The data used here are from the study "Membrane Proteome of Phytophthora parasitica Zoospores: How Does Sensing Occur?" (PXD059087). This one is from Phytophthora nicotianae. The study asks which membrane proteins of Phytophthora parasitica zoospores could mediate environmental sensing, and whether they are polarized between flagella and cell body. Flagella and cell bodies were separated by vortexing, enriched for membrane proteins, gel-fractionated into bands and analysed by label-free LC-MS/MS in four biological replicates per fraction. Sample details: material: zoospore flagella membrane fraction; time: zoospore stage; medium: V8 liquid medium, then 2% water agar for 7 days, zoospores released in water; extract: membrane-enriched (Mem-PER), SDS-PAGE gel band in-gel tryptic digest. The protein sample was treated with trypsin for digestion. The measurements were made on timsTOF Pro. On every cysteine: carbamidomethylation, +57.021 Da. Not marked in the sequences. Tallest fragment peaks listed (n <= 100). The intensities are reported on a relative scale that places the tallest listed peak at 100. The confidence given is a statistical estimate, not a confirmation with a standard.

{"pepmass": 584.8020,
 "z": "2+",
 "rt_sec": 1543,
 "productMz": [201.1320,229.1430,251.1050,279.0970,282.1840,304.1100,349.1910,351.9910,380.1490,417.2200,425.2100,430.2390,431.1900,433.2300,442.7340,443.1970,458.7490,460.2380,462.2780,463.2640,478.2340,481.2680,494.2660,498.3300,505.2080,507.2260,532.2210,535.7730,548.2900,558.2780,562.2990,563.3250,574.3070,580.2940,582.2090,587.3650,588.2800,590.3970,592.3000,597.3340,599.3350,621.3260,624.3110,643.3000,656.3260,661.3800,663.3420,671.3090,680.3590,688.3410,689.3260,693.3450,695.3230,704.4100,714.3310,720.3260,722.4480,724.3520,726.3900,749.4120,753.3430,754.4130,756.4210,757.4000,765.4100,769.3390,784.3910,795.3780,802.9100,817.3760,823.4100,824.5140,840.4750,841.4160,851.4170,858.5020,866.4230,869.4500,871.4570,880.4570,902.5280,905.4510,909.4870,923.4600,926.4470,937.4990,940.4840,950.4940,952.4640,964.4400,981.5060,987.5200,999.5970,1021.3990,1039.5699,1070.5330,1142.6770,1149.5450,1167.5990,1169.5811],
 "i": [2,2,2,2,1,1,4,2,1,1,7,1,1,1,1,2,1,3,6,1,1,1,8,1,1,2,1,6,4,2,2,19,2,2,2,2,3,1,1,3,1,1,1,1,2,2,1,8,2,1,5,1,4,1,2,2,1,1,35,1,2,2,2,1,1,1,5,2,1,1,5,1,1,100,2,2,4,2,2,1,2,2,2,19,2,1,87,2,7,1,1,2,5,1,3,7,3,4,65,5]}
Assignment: EVVDYTLMAK - firm, 99%
Modified residues: none | Monoisotopic mass: 1167.5846 Da | Mass error: +4.2 ppm | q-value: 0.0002 | Observed mass: 1167.589 Da
Annotated peaks: 251.1050 (int(DY-CO)), 279.0970 (int(DY)), 349.1910 (y3), 380.1490 (int(DYT)), 417.2200 (int(TLMA)), 425.2100 (b4-H2O), 462.2780 (y4), 563.3250 (y5), 689.3260 (b6-H2O), 726.3900 (y6), 823.4100 (y7-H2O), 841.4160 (y7), 923.4600 (y8-NH3), 940.4840 (y8)